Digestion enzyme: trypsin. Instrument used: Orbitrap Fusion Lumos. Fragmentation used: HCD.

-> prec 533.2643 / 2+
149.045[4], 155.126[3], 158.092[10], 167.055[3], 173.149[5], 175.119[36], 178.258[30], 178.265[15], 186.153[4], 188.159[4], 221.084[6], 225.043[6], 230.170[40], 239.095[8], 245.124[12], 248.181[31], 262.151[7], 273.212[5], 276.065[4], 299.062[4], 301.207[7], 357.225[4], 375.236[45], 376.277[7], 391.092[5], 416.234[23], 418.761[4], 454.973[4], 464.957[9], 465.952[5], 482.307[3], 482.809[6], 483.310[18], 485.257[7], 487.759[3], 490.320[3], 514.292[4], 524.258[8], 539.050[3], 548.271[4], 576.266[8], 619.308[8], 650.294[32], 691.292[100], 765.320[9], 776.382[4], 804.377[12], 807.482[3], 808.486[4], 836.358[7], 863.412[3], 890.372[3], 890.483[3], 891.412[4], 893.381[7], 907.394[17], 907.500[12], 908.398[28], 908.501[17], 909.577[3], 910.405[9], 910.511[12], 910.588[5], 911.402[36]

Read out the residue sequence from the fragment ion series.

Precursor m/z 533.2643 at 2+ works out to 1064.514 Da neutral mass.

For the y series, read from the C-terminus and start from water plus a proton (19.018):
y1 175.119: +156.101 = R
y2 262.151: +87.032 = S
y3 375.236: +113.085 = L/I
y5 650.294: +275.058 = a gap that could be C(+57.02) + D
y6 765.320: +115.026 = D
From the end of the y ladder to the whole peptide (MH+): 300.20 = A with the terminal +229.16

For the b series, read from the N-terminus and start from a proton (1.007):
b1 301.207: +300.200 = A with the terminal +229.16
b2 416.234: +115.027 = D
b3 576.266: +160.032 = C(+57.02)
b4 691.292: +115.026 = D
b5 804.377: +113.085 = L/I
b6 891.412: +87.035 = S
From: last b ion; to: whole peptide (MH+ - H2O); difference: 156.10 = R

Peptide match [+229.1629]-ADC[+57.0215]DISR; calc. mass 1064.512 Da. These steps cannot tell L from I.

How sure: 99%
Ions assigned: 175.119 y1 | 262.151 y2 | 375.236 y3 | 650.294 y5 | 765.320 y6 | 301.207 b1 | 416.234 b2 | 576.266 b3 | 691.292 b4 | 804.377 b5 | 891.412 b6 | 158.092 y1-NH3 | 245.124 y2-NH3 | 357.225 y3-H2O | 273.212 a1 | 548.271 a3 | 776.382 a5 | 863.412 a6 | 524.258 precursor-H2O++ | 276.065 int DC[+57.0215] | 391.092 int DC[+57.0215]D | 230.170 cleaved tag